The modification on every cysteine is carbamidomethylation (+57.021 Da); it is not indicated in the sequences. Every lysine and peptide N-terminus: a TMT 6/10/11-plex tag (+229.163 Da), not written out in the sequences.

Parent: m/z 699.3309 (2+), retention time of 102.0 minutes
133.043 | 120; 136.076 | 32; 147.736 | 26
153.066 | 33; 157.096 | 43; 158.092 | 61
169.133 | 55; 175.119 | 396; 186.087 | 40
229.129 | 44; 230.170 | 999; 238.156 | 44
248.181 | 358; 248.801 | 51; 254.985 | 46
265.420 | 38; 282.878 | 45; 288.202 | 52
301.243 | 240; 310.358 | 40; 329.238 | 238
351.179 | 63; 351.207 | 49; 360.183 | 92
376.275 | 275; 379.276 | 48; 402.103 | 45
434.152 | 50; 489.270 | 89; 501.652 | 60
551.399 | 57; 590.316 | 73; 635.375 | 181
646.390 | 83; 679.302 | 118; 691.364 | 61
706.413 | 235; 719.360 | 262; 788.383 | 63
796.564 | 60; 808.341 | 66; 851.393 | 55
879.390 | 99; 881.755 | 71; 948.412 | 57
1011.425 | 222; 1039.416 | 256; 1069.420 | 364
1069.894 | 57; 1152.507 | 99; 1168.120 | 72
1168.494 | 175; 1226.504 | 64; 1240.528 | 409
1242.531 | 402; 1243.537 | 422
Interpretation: VCTECCLAR
Match confidence: 99%
Not ruled out: n/a
Formula: C52[13C]4H97N16[15N]O18S3 | Precursor mass error: +0.6 ppm | Explained intensity: 50% | Backbone bonds with an ion: 8 of 8 | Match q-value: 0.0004 | Measured neutral mass: 1396.647 Da | Residues the ladder does not order: none
Annotated peaks: 175.119 (y1), 679.302 (y5), 808.341 (y6), 1069.420 (y8), 329.238 (b1), 489.270 (b2), 590.316 (b3), 719.360 (b4), 879.390 (b5), 1039.416 (b6), 1152.507 (b7), 158.092 (y1-17), 229.129 (y2-17), 301.243 (a1), 691.364 (a4), 851.393 (a5), 1011.425 (a6), 434.152 (internal CCL), 133.043 (imm(C(cam))), 230.170 (tag ion)

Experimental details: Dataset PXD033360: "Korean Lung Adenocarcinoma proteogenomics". Source species: Homo sapiens. The sample: material: lung tissue; clinical group: never-smoker lung adenocarcinoma without EGFR or ALK alteration; extract: tryptic peptides, high-pH reversed-phase fraction, global proteome; fraction: 8. Proteolysis was carried out with trypsin. Setup: Q Exactive, HCD.